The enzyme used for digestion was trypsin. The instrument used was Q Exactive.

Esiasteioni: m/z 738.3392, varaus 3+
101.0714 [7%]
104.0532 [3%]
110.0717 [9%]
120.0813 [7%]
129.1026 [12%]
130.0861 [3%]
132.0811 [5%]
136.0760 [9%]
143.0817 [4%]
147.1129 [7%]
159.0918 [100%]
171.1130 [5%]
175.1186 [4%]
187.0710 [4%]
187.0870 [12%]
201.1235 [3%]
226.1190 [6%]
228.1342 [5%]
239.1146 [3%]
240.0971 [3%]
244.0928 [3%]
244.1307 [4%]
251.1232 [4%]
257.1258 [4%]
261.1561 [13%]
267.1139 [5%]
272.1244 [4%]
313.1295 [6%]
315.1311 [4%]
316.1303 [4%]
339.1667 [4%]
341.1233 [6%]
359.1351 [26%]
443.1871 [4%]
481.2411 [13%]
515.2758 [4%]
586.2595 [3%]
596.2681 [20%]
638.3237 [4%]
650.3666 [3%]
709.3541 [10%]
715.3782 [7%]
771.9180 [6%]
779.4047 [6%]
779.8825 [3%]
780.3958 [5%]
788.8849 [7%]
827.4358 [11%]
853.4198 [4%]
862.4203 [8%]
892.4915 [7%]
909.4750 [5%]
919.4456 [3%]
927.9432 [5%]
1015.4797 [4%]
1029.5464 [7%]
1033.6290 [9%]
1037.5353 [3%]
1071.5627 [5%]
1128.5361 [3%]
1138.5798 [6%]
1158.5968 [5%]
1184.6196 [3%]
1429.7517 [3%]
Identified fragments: 147.11 [y1 +K], 261.16 [y2 +N], 481.24 [y4 +GY], 596.27 [y5 +N(+0.98)], 709.35 [y6 +L], 909.48 [y8 +SI], 1037.54 [y9 +Q], 1138.58 [y10 +T], 638.32 [y11(2+) +H], 788.88 [y14(2+) +TAE], 862.42 [y15(2+) +F], 927.94 [y16(2+) +M], 359.14 [b3 +DGW], 129.10 [y1-H2O], 130.09 [y1-NH3], 244.13 [y2-NH3], 779.88 [y14-H2O(2+)], 853.42 [y15-H2O(2+)], 341.12 [b3-H2O], 201.12 [SI internal], 239.11 [HT internal], 101.07 [immonium Q], 104.05 [immonium M], 110.07 [immonium H], 120.08 [immonium F], 136.08 [immonium Y], 159.09 [immonium W]
Suggested sequence: DGWMFTAEHTQSILN(+0.98)GYNK - confident
Calculated monoisotopic mass: 2211.9895 Da
Error: +2.8 ppm
Share of listed intensity explained: 62%
Backbone bonds with an ion: 12 of 18
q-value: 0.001
Precursor neutral mass: 2211.996 Da